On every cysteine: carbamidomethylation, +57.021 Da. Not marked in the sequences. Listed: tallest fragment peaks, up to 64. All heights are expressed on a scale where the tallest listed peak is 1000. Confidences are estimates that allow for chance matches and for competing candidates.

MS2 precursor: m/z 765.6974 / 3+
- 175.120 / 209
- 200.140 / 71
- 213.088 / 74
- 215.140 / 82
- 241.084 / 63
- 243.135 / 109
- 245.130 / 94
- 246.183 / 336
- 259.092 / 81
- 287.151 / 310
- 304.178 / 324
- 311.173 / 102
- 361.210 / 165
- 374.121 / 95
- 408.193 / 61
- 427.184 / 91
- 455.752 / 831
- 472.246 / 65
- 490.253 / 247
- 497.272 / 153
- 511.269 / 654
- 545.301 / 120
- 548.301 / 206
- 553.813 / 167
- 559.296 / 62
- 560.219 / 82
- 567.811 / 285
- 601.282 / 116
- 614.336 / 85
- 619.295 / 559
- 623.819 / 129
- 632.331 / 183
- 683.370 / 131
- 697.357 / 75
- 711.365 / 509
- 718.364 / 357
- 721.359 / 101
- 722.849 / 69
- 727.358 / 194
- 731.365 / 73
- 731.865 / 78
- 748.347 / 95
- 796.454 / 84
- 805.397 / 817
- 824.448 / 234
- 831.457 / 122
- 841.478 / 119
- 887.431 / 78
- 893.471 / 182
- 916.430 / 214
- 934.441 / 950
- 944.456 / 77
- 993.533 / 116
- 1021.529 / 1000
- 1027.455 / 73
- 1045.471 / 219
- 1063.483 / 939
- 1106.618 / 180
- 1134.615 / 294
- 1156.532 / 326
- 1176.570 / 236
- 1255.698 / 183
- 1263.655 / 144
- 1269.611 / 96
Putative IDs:
* FRPFYLS(ph)QLEESVEEDVK (prob. 0.99)
Molecular formula: C101H152N23O36P
Theoretical neutral mass: 2294.0508 Da
Error: +8.5 ppm
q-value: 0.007
Protein: Receptor-interacting serine/threonine-protein kinase 1 (RIPK1, Q13546)
Position in protein: 285-302
Precursor neutral mass: 2294.070 Da
Order not shown by the fragments: F1-R2, P3-F4, S7-Q8, V17-K18
Identified fragments: 246.183 is y2 +VK, 361.210 is y3 +D, 490.253 is y4 +E, 619.295 is y5 +E, 718.364 is y6 +V, 805.397 is y7 +S, 934.441 is y8 +E, 1063.483 is y9 +E, 1176.570 is y10 +L, 304.178 is b2 +FR, 548.301 is b4 +PF, 711.365 is b5 +Y, 824.448 is b6 +L, 472.246 is y4-H2O, 601.282 is y5-H2O, 916.430 is y8-H2O, 1045.471 is y9-H2O, 287.151 is b2-NH3, 893.471 is b7-H3PO4, 1021.529 is b8-H3PO4, 511.269 is b8-H3PO4^2, 1134.615 is b9-H3PO4, 567.811 is b9-H3PO4^2, 1263.655 is b10-H3PO4, 632.331 is b10-H3PO4^2, 683.370 is a5, 796.454 is a6, 215.140 is LE-CO internal, 241.084 is EE-H2O internal, 243.135 is LE internal, 245.130 is PF internal, 259.092 is EE internal, 374.121 is EED internal, 408.193 is PFY internal

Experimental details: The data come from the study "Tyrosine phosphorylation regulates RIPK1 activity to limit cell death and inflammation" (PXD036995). Biological source: Homo sapiens. Recorded for this sample: strain: HEK293T; material: cells; genotype: overexpression of Flag-tagged human RIPK1; treatment: anti-Flag pull-down of Flag-RIPK1; extract: anti-Flag immunoprecipitate, in-gel tryptic digest. The protease used was trypsin. Spectra from Orbitrap Fusion, fragmentation method HCD.